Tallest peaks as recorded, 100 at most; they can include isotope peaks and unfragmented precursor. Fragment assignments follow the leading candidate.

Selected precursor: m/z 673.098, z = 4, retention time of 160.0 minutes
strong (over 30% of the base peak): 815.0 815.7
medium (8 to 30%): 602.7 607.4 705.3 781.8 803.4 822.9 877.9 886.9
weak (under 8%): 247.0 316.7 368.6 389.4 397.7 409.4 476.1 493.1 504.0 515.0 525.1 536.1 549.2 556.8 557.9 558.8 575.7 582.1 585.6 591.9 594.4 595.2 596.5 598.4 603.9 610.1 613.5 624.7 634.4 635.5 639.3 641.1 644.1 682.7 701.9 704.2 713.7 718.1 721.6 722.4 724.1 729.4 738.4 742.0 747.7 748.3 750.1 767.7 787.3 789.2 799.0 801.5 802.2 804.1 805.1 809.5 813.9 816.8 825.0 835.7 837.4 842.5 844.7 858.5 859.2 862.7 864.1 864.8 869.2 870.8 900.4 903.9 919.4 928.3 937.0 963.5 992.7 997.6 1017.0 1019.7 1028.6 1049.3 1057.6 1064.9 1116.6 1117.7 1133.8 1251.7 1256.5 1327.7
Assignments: 389.4 y4, 1019.7 y10, 822.9 y16++, 886.9 y17++ +Q, 992.7 y19++ +LV, 705.3 y20+++ +E, 781.8 y22+++ +TQ, 815.0 y23+++ +T, 247.0 b2 +VF, 1117.7 b10, 801.5 b7-H2O, 877.9 y17-NH3++ or y17-H2O++
Matches:
#1 VFTTQELVQAFTHAPAMLEADKGGK, very strong
Molecular formula: C120H189N31O37S
Calculated mass: 2688.3581 Da
Share of listed intensity explained: 23%
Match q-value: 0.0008
Protein's organism: Bos taurus
Observed mass: 2688.363 Da

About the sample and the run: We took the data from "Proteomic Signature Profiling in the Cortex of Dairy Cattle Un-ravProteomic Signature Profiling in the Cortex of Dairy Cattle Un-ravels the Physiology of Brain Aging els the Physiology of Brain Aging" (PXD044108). Species of origin: Bos taurus. Recorded for this sample: material: brain cortex; health: healthy; treatment: adult (7-12 years). Digestion enzyme: trypsin. Note that the data were acquired on LTQ Orbitrap with CID fragmentation. Expect fragment mass errors of up to 0.5 m/z.